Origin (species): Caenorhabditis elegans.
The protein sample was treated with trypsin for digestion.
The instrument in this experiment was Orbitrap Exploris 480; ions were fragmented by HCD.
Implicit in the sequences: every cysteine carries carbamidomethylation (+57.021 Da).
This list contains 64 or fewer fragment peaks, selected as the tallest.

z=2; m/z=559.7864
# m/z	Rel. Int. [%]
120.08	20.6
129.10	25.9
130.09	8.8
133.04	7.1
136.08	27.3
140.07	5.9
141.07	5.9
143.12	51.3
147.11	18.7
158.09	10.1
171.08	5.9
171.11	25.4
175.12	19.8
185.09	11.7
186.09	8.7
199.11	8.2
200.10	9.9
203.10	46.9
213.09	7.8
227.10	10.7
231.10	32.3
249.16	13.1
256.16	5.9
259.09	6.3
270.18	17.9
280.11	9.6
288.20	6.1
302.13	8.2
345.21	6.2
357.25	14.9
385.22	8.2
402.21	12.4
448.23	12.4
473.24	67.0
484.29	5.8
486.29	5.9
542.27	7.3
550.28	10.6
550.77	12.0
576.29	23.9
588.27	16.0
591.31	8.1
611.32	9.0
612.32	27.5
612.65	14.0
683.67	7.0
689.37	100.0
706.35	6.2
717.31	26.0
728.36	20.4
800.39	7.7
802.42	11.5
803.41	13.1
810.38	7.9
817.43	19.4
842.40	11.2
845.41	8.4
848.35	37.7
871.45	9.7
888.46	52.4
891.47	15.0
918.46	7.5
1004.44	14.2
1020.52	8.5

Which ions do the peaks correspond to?
133.04 -> C(cam) immonium | 158.09 -> y1-NH3 | 175.12 -> y1 | 203.10 -> a2 | 213.09 -> b2-H2O | 231.10 -> b2 | 288.20 -> y2 | 302.13 -> b3 | 448.23 -> y3 | 550.77 -> parent-H2O^2 | 576.29 -> y4 | 689.37 -> y5 | 800.39 -> y6-NH3 | 817.43 -> y6 | 871.45 -> y7-NH3 | 888.46 -> y7

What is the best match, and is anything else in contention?
TEAQLQCLR
Probability correct: 0.99

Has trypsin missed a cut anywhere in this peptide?
Count: 0.

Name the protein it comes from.
Endocytosis protein RME-8 (rme-8, G5ED36), residues 431 to 439.

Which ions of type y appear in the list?
y1, y2, y3, y4, y5, y6 and y7.